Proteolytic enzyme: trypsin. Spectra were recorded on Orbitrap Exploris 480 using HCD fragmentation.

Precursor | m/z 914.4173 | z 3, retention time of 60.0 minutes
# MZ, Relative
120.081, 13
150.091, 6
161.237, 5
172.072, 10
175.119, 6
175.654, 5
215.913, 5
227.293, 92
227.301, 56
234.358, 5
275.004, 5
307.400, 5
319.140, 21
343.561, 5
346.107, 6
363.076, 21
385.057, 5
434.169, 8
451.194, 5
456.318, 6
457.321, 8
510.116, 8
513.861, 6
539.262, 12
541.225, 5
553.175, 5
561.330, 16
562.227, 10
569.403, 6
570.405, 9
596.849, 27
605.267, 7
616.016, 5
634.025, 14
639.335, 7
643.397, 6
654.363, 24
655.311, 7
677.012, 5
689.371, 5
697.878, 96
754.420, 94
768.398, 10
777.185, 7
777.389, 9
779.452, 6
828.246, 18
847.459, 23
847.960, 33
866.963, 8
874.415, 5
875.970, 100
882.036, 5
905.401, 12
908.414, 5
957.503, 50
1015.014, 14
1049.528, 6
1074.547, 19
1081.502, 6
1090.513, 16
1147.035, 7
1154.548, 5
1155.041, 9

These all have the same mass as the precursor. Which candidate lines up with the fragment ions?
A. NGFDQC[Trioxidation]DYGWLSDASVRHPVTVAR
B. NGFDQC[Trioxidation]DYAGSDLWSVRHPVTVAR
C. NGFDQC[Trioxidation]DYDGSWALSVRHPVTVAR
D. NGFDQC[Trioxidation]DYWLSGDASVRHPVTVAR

Option A.

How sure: high, 90%
Assignments: {"120.081": "imm. F", "172.072": "b2", "175.119": "y1", "319.140": "b3", "434.169": "b4", "510.116": "DQC[Trioxidation]D internal", "561.330": "y10 2+", "562.227": "b5", "596.849": "y11 2+", "654.363": "y12 2+", "689.371": "y13-NH3 2+", "697.878": "y13 2+", "754.420": "y14 2+", "779.452": "y7", "828.246": "b7", "847.459": "y15 2+", "847.960": "y15 2+ M+1", "866.963": "y16-H2O 2+", "875.970": "y16 2+", "908.414": "precursor-H2O 3+", "957.503": "y17 2+", "1015.014": "y18 2+", "1081.502": "y19-H2O 2+", "1090.513": "y19 2+", "1154.548": "y20 2+", "1155.041": "y20 2+ M+1"}